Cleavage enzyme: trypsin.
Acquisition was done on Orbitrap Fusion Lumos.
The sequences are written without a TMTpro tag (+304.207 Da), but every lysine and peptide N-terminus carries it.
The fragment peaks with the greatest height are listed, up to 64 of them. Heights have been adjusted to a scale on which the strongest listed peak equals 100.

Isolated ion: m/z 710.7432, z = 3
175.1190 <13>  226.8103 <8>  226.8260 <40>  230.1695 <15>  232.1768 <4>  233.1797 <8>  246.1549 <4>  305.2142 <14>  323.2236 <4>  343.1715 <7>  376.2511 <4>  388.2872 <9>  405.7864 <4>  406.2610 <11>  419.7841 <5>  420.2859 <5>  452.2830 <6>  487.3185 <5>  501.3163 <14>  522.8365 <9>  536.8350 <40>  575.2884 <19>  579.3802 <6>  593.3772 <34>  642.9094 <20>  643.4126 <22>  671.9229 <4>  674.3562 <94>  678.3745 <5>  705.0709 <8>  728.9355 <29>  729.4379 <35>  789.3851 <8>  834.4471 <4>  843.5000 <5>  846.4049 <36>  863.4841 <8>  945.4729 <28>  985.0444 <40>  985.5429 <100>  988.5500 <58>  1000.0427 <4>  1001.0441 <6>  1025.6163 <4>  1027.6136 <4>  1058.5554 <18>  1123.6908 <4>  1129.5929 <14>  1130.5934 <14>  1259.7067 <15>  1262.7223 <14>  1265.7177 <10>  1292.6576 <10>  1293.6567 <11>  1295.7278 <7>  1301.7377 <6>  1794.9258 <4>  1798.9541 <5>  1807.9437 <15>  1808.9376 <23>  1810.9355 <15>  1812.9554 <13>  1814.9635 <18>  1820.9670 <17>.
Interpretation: TKYALVGDVGGTNAR - very high, 99%
Mods: only the fixed ones | Molecular formula: C81[13C]14H158N22[15N]4O28 | Theoretical neutral mass: 2129.2090 Da | Precursor mass error: -0.6 ppm | Cleavages seen: 11 of 14 | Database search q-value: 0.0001 | Observed mass: 2129.208 Da | Order not shown by the fragments: G10-N13
Matched peaks: y(1) (175.12), y(2) (246.15), y(6) (575.29), y(7) (674.36), y(8) (789.39), y(9) (846.40), y(10) (945.47), y(11) (1058.56), y(12) (1129.59), y(13) (1292.66), b(1) (406.26), b(2)^2+ (419.78), b(3)^2+ (501.32), b(4)^2+ (536.84), b(5)^2+ (593.38), b(6)^2+ (642.91), b(8)^2+ (728.94), y(3)-NH3 (343.17), p-NH3^3+ (705.07), intact tag (305.21), b(2)^2+ isotope (420.29), b(6)^2+ isotope (643.41), b(8)^2+ isotope (729.44), y(12) isotope (1130.59), y(13) isotope (1293.66)